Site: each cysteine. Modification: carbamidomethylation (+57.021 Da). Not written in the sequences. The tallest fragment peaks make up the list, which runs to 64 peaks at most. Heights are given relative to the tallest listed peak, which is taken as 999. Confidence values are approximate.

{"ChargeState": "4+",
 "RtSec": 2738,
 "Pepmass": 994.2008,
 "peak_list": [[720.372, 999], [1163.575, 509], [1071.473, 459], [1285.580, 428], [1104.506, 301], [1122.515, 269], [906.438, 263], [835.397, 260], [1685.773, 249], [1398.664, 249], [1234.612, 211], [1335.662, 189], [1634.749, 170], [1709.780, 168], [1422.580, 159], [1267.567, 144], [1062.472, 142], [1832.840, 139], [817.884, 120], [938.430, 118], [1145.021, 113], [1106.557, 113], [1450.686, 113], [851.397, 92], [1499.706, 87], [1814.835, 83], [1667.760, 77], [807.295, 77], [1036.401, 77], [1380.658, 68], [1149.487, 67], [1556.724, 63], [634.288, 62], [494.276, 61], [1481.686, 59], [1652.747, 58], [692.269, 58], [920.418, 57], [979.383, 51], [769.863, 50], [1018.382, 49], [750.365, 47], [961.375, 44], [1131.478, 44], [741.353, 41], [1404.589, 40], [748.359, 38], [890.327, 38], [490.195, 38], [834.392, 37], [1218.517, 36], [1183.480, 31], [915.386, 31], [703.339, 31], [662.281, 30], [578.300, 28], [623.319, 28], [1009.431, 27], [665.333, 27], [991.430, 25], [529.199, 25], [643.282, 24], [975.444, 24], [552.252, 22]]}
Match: YLGPFSGESPSYLTGEFPGDYGW(ox)DTAGLSADPETFAR 70%; YLGPFSGESPSYLTGEFP(ox)GDYGWDTAGLSADPETFAR 20%
Precursor neutral mass: 3972.774 Da
Annotation for the leading candidate: int W(ox)DTA at 490.195; y4 at 494.276; b5 at 578.300; y5 at 623.319; b6 at 665.333; int PGDYGW(ox) at 692.269; y6-NH3 at 703.339; y6 at 720.372; y15-H2O^2 at 817.884; y7 at 835.397; b8 at 851.397; y8 at 906.438; b9-H2O at 920.418; b9 at 938.430; y20-H2O^2 at 1062.472; y20^2 at 1071.473; b11-H2O at 1104.506; y10 at 1106.557; b11 at 1122.515; y21^2 at 1145.021; y11 at 1163.575; y12 at 1234.612; b12-H2O at 1267.567; b12 at 1285.580; y13 at 1335.662; b13-H2O at 1380.658; b13 at 1398.664; y14 at 1450.686; b14-H2O at 1481.686; b14 at 1499.706; b15 at 1556.724; y15-H2O at 1634.749; y15 at 1652.747; b16-H2O at 1667.760; b16 at 1685.773; y16 at 1709.780; b17-H2O at 1814.835; b17 at 1832.840

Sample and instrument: Species: Arabidopsis thaliana. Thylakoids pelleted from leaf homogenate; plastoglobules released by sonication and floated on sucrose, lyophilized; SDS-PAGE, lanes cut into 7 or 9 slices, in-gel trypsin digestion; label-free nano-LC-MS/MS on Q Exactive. Conditions of this sample: strain: Col-0; time: 2.5 weeks growth; medium: soil, 16 hour photoperiod. The proteins had been digested by trypsin. Spectrometer: Q Exactive.